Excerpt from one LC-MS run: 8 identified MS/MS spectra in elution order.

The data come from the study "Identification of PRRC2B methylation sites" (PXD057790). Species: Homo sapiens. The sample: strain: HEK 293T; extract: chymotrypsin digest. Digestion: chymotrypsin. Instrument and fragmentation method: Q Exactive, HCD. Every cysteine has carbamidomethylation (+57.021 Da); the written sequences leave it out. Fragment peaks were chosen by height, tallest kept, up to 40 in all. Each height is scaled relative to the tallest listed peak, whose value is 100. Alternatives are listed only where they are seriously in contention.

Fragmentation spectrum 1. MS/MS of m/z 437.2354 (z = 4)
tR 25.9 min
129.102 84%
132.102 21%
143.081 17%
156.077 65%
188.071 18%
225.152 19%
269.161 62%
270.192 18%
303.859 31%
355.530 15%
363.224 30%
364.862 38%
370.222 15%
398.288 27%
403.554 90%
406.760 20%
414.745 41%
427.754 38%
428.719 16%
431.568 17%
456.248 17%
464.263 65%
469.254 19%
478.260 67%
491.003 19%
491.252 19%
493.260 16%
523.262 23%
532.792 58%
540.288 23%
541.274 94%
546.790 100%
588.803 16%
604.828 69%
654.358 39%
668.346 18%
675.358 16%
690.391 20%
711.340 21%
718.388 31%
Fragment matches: 132.102 is y1, 269.161 is y2, 270.192 is b2, 364.862 is b10+++, 398.288 is b3, 431.568 is b12+++, 469.254 is b9-H2O++, 478.260 is b9++, 493.260 is b14+++, 523.262 is y5-H2O, 541.274 is y5, 546.790 is b10++, 654.358 is y6, 675.358 is b13++
Plausible peptides:
1. RLKCGSGPVHISGQHL - 99%
Theoretical neutral mass: 1744.9155 Da

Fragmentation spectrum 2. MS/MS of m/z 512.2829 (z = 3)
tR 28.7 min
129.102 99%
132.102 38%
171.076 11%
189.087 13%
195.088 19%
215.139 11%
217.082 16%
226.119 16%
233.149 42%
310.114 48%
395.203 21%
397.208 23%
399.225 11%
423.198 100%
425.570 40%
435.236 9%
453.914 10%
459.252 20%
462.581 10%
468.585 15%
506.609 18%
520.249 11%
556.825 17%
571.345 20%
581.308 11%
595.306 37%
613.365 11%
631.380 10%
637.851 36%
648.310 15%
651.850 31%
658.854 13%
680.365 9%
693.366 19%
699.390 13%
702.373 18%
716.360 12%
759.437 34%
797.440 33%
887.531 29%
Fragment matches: 132.102 is y1, 195.088 is b2, 215.139 is y2-H2O, 226.119 is PQ internal, 233.149 is y2, 310.114 is b3, 395.203 is a4, 423.198 is b4, 506.609 is prec-NH3+++, 520.249 is b5, 556.825 is y9++, 595.306 is b10++, 613.365 is y10++, 631.380 is y5, 648.310 is b6, 651.850 is b11++, 693.366 is b12-H2O++, 699.390 is y12++, 702.373 is b12++, 759.437 is y6, 887.531 is y7
Plausible peptides:
1. HGDIPQKQREITL - 99%
Theoretical neutral mass: 1533.8263 Da

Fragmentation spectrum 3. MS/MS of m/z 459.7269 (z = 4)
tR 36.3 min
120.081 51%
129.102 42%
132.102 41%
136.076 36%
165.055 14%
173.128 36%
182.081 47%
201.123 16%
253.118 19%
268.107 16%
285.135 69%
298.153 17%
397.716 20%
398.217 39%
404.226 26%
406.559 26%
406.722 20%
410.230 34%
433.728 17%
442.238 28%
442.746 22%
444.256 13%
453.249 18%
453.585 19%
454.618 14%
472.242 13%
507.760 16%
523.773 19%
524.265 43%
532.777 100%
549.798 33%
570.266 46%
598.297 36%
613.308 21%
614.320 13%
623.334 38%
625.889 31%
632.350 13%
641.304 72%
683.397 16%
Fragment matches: 120.081 is imm(F), 136.076 is imm(Y), 182.081 is y1, 253.118 is y2, 285.135 is b2, 398.217 is b3, 523.773 is y9-H2O++, 524.265 is y9-NH3++, 532.777 is y9++, 570.266 is b5, 598.297 is y10++, 613.308 is a6, 641.304 is b6
Plausible peptides:
1. FHLGDAMQRVGNKEAY - 90%
Theoretical neutral mass: 1834.8785 Da

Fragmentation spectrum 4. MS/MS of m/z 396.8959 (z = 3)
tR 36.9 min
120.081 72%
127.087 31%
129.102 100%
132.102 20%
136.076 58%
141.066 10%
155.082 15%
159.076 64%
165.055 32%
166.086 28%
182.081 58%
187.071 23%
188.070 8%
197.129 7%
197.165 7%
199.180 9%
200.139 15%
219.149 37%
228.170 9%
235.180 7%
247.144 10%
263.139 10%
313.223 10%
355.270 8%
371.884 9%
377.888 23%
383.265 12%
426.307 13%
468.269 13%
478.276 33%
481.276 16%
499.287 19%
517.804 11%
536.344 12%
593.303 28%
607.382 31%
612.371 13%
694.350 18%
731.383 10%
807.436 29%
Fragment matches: 120.081 is imm(F), 127.087 is a2, 155.082 is b2, 166.086 is y1, 247.144 is y2-H2O, 377.888 is y10+++, 468.269 is y8++, 478.276 is y4, 517.804 is y9++, 593.303 is y5, 694.350 is y6, 807.436 is y7
Plausible peptides:
1. GPVKLTDGRVF - 99%
Theoretical neutral mass: 1187.6663 Da

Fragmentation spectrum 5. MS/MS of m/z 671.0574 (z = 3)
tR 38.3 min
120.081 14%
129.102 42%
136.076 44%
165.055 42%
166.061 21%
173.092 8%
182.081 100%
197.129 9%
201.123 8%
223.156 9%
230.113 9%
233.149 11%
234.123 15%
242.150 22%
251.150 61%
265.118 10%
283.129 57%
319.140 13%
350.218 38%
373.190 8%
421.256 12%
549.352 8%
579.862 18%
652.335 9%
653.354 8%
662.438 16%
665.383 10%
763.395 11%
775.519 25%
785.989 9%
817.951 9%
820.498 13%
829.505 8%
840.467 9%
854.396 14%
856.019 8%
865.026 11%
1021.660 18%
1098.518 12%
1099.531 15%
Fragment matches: 136.076 is imm(Y), 173.092 is AT internal, 182.081 is y1, 197.129 is PV internal, 223.156 is a2, 230.113 is TQ internal, 251.150 is b2, 265.118 is y2-H2O, 283.129 is y2, 350.218 is b3, 421.256 is b4, 549.352 is b5, 662.438 is b6, 665.383 is prec-NH3+++, 775.519 is b7, 785.989 is b14++, 820.498 is b15-H2O++, 829.505 is b15++, 856.019 is b16-H2O++, 865.026 is b16++
Plausible peptides:
1. IHVAKIIKPVLTQESATY - 99%
Theoretical neutral mass: 2010.1514 Da

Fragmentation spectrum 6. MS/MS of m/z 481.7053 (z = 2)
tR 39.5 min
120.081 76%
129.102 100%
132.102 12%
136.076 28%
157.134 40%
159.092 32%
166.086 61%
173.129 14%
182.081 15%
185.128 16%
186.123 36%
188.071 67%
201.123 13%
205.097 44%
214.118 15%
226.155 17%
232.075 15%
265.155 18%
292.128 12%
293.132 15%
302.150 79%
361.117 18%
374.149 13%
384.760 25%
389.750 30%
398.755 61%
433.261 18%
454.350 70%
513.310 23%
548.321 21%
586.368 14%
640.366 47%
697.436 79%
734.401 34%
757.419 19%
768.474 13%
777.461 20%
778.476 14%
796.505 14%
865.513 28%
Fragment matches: 159.092 is imm(W), 186.123 is a2, 205.097 is y1, 214.118 is b2, 302.150 is y2, 374.149 is b3
Plausible peptides:
1. NVCAESPW - 98%
Theoretical neutral mass: 961.3964 Da

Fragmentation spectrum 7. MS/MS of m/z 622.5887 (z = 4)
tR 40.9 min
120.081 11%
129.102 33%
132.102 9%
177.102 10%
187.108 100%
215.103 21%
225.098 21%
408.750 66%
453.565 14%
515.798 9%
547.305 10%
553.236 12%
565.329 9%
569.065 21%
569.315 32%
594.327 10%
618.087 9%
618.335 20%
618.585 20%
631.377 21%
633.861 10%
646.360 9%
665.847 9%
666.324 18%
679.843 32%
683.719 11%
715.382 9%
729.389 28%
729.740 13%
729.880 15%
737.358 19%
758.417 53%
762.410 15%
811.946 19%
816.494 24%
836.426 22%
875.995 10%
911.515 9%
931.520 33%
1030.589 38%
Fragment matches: 132.102 is y1, 187.108 is a2, 215.103 is b2, 225.098 is SH internal, 408.750 is y7++, 453.565 is b12+++, 515.798 is y9++, 547.305 is y19++++, 553.236 is b5, 565.329 is y10++, 569.065 is y20++++, 569.315 is y20++++ isotope, 618.087 is prec-H2O++++, 618.335 is prec-NH3++++, 618.585 is prec-NH3++++ isotope, 631.377 is y5, 633.861 is y11++, 666.324 is b6, 679.843 is b12++, 683.719 is y18+++, 737.358 is b7, 758.417 is y20+++, 762.410 is y13++, 811.946 is y14++, 816.494 is y7, 836.426 is b15++, 875.995 is y15++, 911.515 is y16++, 931.520 is y8, 1030.589 is y9
Plausible peptides:
1. DVSHNIAKVEQHVVDGKERTLL - 99%
Theoretical neutral mass: 2486.3241 Da

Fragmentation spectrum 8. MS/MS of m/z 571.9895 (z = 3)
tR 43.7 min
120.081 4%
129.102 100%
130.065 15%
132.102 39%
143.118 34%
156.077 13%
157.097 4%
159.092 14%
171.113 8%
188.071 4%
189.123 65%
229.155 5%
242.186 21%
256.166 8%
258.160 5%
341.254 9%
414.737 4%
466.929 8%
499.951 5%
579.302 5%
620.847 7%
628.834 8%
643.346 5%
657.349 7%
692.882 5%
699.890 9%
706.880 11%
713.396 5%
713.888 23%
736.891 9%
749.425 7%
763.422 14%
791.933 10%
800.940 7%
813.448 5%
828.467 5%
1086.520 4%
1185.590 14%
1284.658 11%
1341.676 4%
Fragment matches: 129.102 is VG-CO internal, 132.102 is y1, 157.097 is VG internal, 159.092 is imm(W), 171.113 is y2-H2O, 189.123 is y2, 242.186 is b2, 341.254 is b3, 620.847 is b11++, 713.888 is b12++, 736.891 is y13++, 763.422 is b13++, 791.933 is b14++, 800.940 is y14++, 813.448 is b7
Plausible peptides:
1. IKVDDNKKLGEWVGL - 99%
Theoretical neutral mass: 1712.9461 Da